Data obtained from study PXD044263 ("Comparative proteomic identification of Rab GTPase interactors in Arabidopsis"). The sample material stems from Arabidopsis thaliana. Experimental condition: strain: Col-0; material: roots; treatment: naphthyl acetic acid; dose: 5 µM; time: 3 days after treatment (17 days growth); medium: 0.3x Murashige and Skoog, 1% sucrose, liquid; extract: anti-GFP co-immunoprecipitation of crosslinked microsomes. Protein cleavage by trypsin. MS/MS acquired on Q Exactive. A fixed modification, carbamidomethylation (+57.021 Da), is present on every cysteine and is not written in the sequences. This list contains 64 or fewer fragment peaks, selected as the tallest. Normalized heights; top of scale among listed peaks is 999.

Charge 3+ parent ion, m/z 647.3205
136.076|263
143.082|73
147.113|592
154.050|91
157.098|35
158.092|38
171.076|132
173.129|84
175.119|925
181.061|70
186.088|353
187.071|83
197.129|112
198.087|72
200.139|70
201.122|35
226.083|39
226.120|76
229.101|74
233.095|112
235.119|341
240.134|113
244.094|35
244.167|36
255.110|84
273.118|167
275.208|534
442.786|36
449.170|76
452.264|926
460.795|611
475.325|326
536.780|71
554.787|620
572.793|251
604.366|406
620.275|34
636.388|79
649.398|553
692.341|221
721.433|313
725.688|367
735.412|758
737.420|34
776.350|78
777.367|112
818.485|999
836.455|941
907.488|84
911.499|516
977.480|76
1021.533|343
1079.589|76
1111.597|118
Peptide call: SM(ox)KEQLGENATMESIKK, 99%
PTMs: oxidation on M2
Chemical formula: C79H138N22O30S2
Theoretical neutral mass: 1938.9391 Da
Precursor mass error: +0.3 ppm
Matched intensity: 31%
Bonds covered: 9 of 16
Residues whose order the peaks leave open: S1-Q5, L6-E8, S14-I15
Ions assigned:
136.076|263 <unknown>
143.082|73 <unknown>
147.113|592 <y1>
154.050|91 <unknown>
157.098|35 <unknown>
158.092|38 <unknown>
171.076|132 <b2-CH4SO>
173.129|84 <unknown>
175.119|925 <unknown>
181.061|70 <unknown>
186.088|353 <unknown>
187.071|83 <unknown>
197.129|112 <unknown>
198.087|72 <unknown>
200.139|70 <unknown>
201.122|35 <unknown>
226.083|39 <unknown>
226.120|76 <unknown>
229.101|74 <unknown>
233.095|112 <unknown>
235.119|341 <unknown>
240.134|113 <unknown>
244.094|35 <unknown>
244.167|36 <unknown>
255.110|84 <unknown>
273.118|167 <unknown>
275.208|534 <y2>
442.786|36 <unknown>
449.170|76 <internal TMES>
452.264|926 <unknown>
460.795|611 <unknown>
475.325|326 <y4>
536.780|71 <unknown>
554.787|620 <unknown>
572.793|251 <unknown>
604.366|406 <y5>
620.275|34 <b5>
636.388|79 <unknown>
649.398|553 <unknown>
692.341|221 <unknown>
721.433|313 <unknown>
725.688|367 <unknown>
735.412|758 <y6>
737.420|34 <unknown>
776.350|78 <unknown>
777.367|112 <unknown>
818.485|999 <unknown>
836.455|941 <y7>
907.488|84 <y8>
911.499|516 <unknown>
977.480|76 <unknown>
1021.533|343 <y9>
1079.589|76 <unknown>
1111.597|118 <unknown>